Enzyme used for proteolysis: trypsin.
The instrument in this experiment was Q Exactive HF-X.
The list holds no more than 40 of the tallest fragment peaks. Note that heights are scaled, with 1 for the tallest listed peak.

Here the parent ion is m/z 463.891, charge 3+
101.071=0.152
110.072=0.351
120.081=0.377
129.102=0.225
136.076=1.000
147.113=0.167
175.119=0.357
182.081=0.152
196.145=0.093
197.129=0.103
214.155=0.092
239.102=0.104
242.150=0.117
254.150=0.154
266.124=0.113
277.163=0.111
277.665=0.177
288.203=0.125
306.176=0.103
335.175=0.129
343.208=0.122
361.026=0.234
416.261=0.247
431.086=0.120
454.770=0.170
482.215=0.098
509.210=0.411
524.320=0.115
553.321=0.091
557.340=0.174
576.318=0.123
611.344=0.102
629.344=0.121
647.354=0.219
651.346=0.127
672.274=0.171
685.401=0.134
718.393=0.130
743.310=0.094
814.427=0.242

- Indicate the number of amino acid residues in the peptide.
  Residues: 12.

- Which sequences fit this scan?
  1. HQQDYAALQGMK	confident

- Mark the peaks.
  101.07 -> Imm-Q; 110.07 -> Imm-H; 129.10 -> y1-H2O; 136.08 -> Imm-Y; 147.11 -> y1; 266.12 -> b2; 335.18 -> y3; 509.21 -> b4; 576.32 -> y5; 647.35 -> y6; 672.27 -> b5; 718.39 -> y7; 743.31 -> b6

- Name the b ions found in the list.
  b2, b4, b5 and b6.

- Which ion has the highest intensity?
  m/z 136.076: Imm-Y, the immonium ion of tyrosine.

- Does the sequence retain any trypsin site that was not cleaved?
  No missed sites.